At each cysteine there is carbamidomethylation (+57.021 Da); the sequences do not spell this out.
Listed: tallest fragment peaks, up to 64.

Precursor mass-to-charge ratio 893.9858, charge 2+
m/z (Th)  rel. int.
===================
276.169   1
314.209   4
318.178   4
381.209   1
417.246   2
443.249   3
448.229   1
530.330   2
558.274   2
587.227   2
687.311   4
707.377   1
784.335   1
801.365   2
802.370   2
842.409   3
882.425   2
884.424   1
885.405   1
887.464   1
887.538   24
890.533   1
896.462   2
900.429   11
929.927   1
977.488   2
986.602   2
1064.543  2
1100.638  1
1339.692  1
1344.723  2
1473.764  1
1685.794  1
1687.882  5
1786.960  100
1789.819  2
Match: VK[hydroxyisobutyryl]EDENVPFLLVGNK (0.90)
Modified residues: hydroxyisobutyrylation on K2 | Molecular formula: C81H131N19O26 | Monoisotopic mass: 1785.9513 Da | Matched intensity: 88% | Backbone bonds with an ion: 10 of 14 | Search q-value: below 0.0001 | Protein: Ras-related protein Ral-A (Rala, P63321) | Taxon: Mus musculus | Precursor neutral mass: 1785.957 Da | Order not fixed by the main ion series: P8-L10, G13-K15
Fragment matches:
b2+	314.209
y3+	318.178
y4+	417.246
b3+	443.249
y5+	530.330
b4+	558.274
b5+	687.311
b6-NH3+	784.335
b6+	801.365
b6+ iso1	802.370
b7-H2O+	882.425
y8+	887.538
b7+	900.429
y9+	986.602
y10+	1100.638
y12+	1344.723
y13+	1473.764
y14+	1687.882
prec+	1786.960

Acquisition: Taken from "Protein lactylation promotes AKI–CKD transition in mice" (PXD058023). Sample: Mus musculus. Experimental condition: material: kidney. Cleaved with trypsin. The peptides were measured on timsTOF Pro. Fragments with a clear isotope pattern were recalculated as singly charged ions.